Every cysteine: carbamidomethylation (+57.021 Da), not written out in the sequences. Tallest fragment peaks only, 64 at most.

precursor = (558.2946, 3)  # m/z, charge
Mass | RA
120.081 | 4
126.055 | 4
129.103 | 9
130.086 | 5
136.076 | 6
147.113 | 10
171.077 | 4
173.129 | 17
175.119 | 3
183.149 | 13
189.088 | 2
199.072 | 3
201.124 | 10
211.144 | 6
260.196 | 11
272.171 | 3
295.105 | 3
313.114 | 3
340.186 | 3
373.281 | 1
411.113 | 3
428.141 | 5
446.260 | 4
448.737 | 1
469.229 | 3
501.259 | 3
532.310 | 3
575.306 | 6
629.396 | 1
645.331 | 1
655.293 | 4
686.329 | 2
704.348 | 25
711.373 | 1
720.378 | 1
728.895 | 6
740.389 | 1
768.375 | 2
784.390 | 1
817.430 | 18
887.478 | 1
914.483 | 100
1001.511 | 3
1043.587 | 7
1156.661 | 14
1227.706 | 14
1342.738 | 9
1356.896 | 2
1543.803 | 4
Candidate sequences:
- ESNDALREEQQLLK, 0.90
Modified residues: none | Calculated mass: 1671.8428 Da | Mass error: +11.5 ppm | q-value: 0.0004 | Protein's organism: Sordaria macrospora | Order not shown by the fragments: none
Fragment matches:
129.103  y1-H2O
130.086  y1-NH3
147.113  y1
189.088  a2
199.072  b2-H2O
260.196  y2
313.114  b3-H2O
373.281  y3
428.141  b4-H2O
629.396  y5
720.378  y12-NH3^2+
728.895  y12^2+
768.375  b7-H2O
887.478  y7
1043.587  y8
1156.661  y9
1227.706  y10
1342.738  y11
1543.803  y13

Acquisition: The sample originates from Sordaria macrospora. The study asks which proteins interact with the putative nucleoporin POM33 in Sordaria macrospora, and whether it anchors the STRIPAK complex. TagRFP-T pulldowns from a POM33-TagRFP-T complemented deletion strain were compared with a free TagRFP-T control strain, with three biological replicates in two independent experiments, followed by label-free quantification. Mycelium grown 3 d in liquid BMM; anti-TagRFP-T immunoprecipitation on Protein G Dynabeads; SDS-PAGE, lanes cut into 4 pieces, tryptic in-gel digestion, C18 StageTips; nanoLC C18 94 min gradient, Q Exactive HF, top10 HCD DDA; MaxQuant LFQ. Sample details: material: mycelium; medium: biomalt maize medium (BMM), liquid; time: 3 days growth; extract: anti-TagRFP-T pulldown, in-gel tryptic digest. The digest was prepared with trypsin. The peptides were measured on Q Exactive HF. Fragment m/z values are singly charged equivalents where a charge could be assigned, and as recorded otherwise.